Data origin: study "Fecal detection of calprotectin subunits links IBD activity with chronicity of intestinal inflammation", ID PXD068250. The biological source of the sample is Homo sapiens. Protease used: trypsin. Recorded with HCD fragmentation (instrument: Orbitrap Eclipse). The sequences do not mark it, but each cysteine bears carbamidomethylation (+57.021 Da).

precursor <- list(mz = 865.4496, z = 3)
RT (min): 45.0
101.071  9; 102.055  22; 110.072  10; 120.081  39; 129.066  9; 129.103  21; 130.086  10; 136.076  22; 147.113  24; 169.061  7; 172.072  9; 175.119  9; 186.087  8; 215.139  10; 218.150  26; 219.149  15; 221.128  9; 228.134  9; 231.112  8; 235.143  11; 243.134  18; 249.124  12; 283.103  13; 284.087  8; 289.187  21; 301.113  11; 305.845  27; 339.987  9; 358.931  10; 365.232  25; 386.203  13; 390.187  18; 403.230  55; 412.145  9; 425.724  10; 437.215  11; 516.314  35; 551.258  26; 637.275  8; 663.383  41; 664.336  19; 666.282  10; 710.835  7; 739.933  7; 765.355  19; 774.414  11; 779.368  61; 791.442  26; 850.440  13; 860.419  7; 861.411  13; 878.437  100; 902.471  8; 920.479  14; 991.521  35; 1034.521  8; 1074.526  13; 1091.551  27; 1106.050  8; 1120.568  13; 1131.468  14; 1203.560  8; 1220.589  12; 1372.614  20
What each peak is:
147.113,y1 +K
218.150,y2 +A
289.187,y3 +A
403.230,y4 +N
516.314,y5 +I
663.383,y6 +F
791.442,y7 +Q
920.479,y8 +E
1034.521,y9 +N
1091.551,y10 +G
1220.589,y11 +E
1106.050,y20^2
228.134,b2 +QV
129.103,y1-18
130.086,y1-17
386.203,y4-17
774.414,y7-17
902.471,y8-18
1074.526,y10-17
1203.560,y11-17
101.071,a1
283.103,EGN-18 internal
301.113,EGN internal
437.215,LGEH internal
102.055,imm E
110.072,imm H
120.081,imm F
Match: QVRLGEHNIDVLEGNEQFINAAK
Match probability: 0.99
PTMs: none
Precursor error: +0.8 ppm
Explained intensity: 44%
Backbone bonds with an ion: 13 of 22
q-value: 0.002
Protein: Trypsin (P00761)
Residues: 55-77
Measured neutral mass: 2593.327 Da
Specificity: one end was not made by the enzyme
Residues whose order the peaks leave open: Q1-V2, L4-L12